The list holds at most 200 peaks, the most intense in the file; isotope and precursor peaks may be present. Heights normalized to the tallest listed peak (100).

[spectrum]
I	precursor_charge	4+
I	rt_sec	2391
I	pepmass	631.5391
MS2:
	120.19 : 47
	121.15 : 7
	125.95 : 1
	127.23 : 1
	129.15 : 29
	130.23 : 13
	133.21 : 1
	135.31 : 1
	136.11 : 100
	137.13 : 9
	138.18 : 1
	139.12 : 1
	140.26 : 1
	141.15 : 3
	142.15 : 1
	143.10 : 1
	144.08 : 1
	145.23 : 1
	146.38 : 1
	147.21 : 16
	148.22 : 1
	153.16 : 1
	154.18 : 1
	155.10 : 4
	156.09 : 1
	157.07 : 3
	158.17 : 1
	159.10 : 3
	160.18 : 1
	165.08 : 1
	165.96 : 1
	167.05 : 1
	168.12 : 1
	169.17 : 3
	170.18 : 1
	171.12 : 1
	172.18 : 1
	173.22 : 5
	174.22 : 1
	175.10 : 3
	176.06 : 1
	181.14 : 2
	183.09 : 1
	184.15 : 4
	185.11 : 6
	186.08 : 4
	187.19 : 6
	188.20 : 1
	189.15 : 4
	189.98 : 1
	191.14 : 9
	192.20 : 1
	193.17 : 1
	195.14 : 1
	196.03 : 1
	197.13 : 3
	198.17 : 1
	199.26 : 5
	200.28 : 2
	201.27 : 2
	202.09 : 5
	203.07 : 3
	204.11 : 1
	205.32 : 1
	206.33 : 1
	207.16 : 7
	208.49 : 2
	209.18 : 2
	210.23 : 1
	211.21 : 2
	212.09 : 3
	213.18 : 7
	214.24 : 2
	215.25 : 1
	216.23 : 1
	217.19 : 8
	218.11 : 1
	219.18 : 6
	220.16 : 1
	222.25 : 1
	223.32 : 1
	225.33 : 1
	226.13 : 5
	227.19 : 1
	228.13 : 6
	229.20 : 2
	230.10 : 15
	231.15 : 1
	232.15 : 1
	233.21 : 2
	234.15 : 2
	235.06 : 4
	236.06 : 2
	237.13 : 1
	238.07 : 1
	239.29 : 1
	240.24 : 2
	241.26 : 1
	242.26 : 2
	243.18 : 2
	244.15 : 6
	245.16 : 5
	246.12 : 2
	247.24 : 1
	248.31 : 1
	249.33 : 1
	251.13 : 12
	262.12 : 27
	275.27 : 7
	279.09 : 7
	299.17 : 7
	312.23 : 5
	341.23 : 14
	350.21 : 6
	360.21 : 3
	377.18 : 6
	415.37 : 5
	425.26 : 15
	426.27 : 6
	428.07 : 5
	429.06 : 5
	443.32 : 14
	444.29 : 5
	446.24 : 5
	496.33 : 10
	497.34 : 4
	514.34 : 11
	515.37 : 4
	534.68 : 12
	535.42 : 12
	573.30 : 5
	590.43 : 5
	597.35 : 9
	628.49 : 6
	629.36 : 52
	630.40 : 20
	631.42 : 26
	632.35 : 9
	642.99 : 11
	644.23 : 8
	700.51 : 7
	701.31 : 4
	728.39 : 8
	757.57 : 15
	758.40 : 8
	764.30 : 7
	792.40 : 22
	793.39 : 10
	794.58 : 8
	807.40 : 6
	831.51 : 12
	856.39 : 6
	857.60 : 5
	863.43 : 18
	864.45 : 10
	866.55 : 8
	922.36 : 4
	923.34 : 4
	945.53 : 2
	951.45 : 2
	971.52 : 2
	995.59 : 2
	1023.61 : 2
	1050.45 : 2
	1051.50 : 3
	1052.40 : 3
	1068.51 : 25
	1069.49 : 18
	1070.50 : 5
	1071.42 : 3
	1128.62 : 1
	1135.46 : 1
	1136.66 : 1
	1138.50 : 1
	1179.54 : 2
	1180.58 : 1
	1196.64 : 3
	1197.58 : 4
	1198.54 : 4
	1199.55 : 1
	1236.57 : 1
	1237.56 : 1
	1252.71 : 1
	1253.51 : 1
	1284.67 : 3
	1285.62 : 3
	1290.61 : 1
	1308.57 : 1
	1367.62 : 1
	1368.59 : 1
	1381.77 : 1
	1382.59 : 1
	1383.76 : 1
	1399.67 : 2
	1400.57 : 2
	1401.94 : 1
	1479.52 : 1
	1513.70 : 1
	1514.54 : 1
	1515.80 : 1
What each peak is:
y1	147.21
y2	262.12
y3	425.26
y5	597.35
y5++	299.17
y6	728.39
y7	856.39
y10	1197.58
y11	1284.67
y11++	642.99
y13++	757.57
y15++	866.55
b5	443.32
b6	514.34
b7	629.36
b8	792.40
b9	863.43
y1-H2O	129.15
y2-H2O	244.15
b2-NH3	169.17
b3-NH3	226.13
b4-H2O	312.23
y4 or b6-H2O	496.33
F immonium	120.19
Y immonium	136.11
b5 isotope	444.29
b6 isotope	515.37
b7 isotope	630.40
b8 isotope	793.39
b9 isotope	864.45
y11 isotope	1285.62
Assignment: KGGSIADYAFNDSDPEKMTAYDK
Reliability: confident, 99%
Mods: none
Chemical formula: C109H163N27O40S
Calculated mass: 2522.1271 Da
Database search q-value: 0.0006
From protein: GldK (pkn1_2, A0A1G5KD68)
Observed mass: 2522.127 Da
Residues whose order the peaks leave open: K1-I5, N11-D12, D14-E16, T19-A20

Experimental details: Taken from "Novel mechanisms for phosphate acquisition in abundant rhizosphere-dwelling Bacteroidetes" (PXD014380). The sample is from Flavobacterium sp. 316. The study asks how rhizosphere Flavobacterium acquire phosphorus. The model strain Flavobacterium johnsoniae DSM2064 was grown in triplicate cultures in minimal medium with replete or deplete phosphate, and proteins were analysed by label-free shotgun proteomics. Sample details: strain: DSM2064 (UW101); treatment: phosphate deplete; dose: 50 µM KH2PO4; medium: Minimal A medium with glucose. The proteins had been digested by trypsin. For these measurements the instrument was Orbitrap Fusion ETD. Fragments were measured at unit resolution, so match them within 0.5 m/z.